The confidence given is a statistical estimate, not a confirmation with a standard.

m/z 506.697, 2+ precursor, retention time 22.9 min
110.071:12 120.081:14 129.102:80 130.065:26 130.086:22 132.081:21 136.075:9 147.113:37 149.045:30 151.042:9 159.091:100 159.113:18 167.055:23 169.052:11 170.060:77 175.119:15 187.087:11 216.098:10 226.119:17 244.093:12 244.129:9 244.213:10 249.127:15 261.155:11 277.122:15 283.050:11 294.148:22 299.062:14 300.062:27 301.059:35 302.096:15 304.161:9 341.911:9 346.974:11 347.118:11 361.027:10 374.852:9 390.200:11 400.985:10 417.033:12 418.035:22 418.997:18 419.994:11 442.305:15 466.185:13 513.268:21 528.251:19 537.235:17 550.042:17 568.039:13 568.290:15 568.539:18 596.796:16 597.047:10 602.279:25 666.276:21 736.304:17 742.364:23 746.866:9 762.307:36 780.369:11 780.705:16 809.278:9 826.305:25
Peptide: WC(+57.02)EM(+15.99)NEK [strong, 95%]
Calculated monoisotopic mass: 1011.3790 Da | Bonds covered: 5 of 6 | Measured neutral mass: 1011.379 Da
Fragment ions: 147.11 (y1) | 390.20 (y3) | 537.24 (y4) | 666.28 (y5) | 826.31 (y6) | 347.12 (b2) | 129.10 (y1-H2O) | 130.09 (y1-NH3) | 602.28 (y5-CH4SO) | 762.31 (y6-CH4SO) | 809.28 (y6-NH3) | 159.09 (immonium W)

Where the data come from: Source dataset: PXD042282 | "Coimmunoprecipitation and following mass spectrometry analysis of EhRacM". Derived from Entamoeba histolytica HM-1:IMSS. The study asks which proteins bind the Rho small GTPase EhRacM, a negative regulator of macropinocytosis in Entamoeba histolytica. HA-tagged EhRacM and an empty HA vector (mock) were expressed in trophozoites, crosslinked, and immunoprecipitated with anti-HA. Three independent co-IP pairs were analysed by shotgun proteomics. Recorded for this sample: strain: HM-1:IMSS; material: trophozoites; genotype: HA-EhRacM overexpression; treatment: DSP crosslinking; medium: BIS medium; extract: anti-HA co-immunoprecipitation eluate. Protease: trypsin. The data come from Orbitrap Fusion Lumos.